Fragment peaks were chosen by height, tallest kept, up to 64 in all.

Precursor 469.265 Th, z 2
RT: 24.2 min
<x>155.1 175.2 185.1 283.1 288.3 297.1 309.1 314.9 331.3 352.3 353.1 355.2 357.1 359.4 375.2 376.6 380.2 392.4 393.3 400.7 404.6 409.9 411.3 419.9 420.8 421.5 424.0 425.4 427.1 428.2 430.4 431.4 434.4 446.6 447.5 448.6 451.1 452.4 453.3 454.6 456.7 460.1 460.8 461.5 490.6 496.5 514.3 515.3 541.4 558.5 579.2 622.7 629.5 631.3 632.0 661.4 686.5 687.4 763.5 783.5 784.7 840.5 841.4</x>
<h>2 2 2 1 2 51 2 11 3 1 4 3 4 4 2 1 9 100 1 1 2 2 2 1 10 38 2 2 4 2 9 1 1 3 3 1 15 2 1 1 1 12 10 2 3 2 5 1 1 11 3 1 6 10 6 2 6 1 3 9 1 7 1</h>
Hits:
- PGPGAQAAIR - secure, 99%
Modifications: none
Chemical formula: C40H68N14O12
Calculated mass: 936.5141 Da
Observed mass: 936.515 Da
Residues whose order the peaks leave open: A8-I9
Assignments: y3 (359.4), y4 (430.4), y5 (558.5), y6 (629.5), y7 (686.5), y8 (783.5), y8++ (392.4), y9 (840.5), y9++ (420.8), b5 (380.2), b7 (579.2), b9 (763.5), p-H2O++ (460.1), y4 isotope (431.4), y7 isotope (687.4), y8 isotope (784.7), y9 isotope (841.4)

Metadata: Species of origin: Methanomassiliicoccus luminyensis B10. Sample details: strain: B10 (DSM 25720); material: cell pellet; medium: Mpt1 medium with 16.7 mM trimethylamine; setting: anoxic batch culture, H2/CO2 80:20, 37 °C, dark; time: early exponential growth phase; extract: whole-cell protein, SDS-PAGE in-gel digest. The enzyme used for digestion was trypsin. The measurements used LTQ Orbitrap as the mass spectrometer and CID for fragmentation. Fragment tolerance: 0.5 m/z.